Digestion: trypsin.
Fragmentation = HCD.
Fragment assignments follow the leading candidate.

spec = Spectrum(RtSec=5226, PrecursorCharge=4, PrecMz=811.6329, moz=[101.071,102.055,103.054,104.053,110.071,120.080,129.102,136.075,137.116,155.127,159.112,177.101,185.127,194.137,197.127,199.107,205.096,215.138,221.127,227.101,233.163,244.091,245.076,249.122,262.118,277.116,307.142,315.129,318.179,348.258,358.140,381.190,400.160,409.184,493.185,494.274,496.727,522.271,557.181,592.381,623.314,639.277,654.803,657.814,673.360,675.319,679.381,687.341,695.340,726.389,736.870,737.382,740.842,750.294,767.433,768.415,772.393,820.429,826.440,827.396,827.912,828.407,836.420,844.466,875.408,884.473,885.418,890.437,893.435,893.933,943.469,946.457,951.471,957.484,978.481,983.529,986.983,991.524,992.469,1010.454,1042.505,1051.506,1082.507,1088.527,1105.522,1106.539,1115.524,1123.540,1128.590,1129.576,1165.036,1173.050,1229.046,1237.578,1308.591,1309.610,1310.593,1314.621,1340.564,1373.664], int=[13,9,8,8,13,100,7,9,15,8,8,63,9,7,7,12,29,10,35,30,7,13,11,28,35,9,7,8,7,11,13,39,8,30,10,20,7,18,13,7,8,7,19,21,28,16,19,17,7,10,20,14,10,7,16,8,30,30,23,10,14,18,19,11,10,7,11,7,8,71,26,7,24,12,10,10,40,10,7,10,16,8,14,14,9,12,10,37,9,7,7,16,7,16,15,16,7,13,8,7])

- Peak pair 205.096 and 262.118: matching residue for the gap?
  Gap: 57.022 | Match: glycine (G) | Residue mass: 57.021

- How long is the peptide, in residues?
  Length: 28 residues.

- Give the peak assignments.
  - immonium Q, 101.071
- immonium E, 102.055
- immonium M, 104.053
- immonium H, 110.071
- immonium F, 120.080
- a2, 177.101
- b2, 205.096
- b3, 262.118
- b4, 409.184
- b5, 522.271
- b6, 623.314
- y11^2, 687.341
- y12^2, 736.870
- y13^2, 772.393
- y7-H2O, 826.440
- y7-NH3, 827.396
- y14-NH3^2, 827.912
- y14-NH3^2+i, 828.407
- y14^2, 836.420
- y15-NH3^2, 885.418
- y15^2, 893.933
- y16^2, 943.469
- y17-NH3^2, 978.481
- y17^2, 986.983
- y8, 991.524
- y18-NH3^2, 1042.505
- y19-H2O^2, 1106.539
- y19^2, 1115.524
- y9, 1128.590
- y20^2, 1173.050
- y21-NH3^2, 1229.046
- y21^2, 1237.578
- b12-H2O, 1340.564
- y11, 1373.664

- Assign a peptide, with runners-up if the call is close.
  GFGFITFEDEQSVDQAVNMHFHDIM[+15.9949]GKK
Chance of being right: 90%

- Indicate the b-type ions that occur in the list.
  b2, b3, b4, b5 and b6.